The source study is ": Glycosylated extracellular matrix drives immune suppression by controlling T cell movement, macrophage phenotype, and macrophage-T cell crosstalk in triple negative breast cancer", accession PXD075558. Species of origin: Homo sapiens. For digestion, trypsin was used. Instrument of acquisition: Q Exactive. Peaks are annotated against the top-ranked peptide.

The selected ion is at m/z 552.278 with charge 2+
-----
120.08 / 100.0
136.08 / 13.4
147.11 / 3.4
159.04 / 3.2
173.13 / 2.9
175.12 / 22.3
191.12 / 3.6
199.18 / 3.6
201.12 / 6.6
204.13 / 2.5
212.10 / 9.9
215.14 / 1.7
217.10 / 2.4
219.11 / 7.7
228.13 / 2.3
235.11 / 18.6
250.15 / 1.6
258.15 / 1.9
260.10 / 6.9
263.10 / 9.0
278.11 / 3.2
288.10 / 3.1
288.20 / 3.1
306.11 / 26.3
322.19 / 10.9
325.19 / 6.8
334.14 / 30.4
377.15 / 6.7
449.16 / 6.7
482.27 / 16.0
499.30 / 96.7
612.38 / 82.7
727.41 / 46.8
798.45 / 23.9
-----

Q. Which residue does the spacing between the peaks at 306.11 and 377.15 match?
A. The residue mass of alanine (A) is 71.04, which matches the gap of 71.04.

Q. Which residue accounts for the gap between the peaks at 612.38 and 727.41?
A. The interval measures 115.03 and matches aspartate (D), residue mass 115.03.

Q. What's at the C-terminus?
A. Arginine, i.e. R.

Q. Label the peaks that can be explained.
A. y1 +R (175.12) | y2 +L (288.20) | y4 +PN (499.30) | y4^2 (250.15) | y5 +I (612.38) | y6 +D (727.41) | y7 +A (798.45) | b1 +(carb)-D (159.04) | b2 +F (306.11) | b3 +A (377.15) | y4-NH3 (482.27) | b2-H2O (288.10) | a2 (278.11) | internal FA-CO (191.12) | internal PN (212.10) | internal FA (219.11) | internal NL (228.13) | internal IPN (325.19) | internal FAD (334.14) | imm F (120.08)

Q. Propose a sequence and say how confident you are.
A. (carb)-DFADIPNLR
Confidence: 85%

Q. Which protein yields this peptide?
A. Mimecan (OGN, P20774), residues 138 to 146.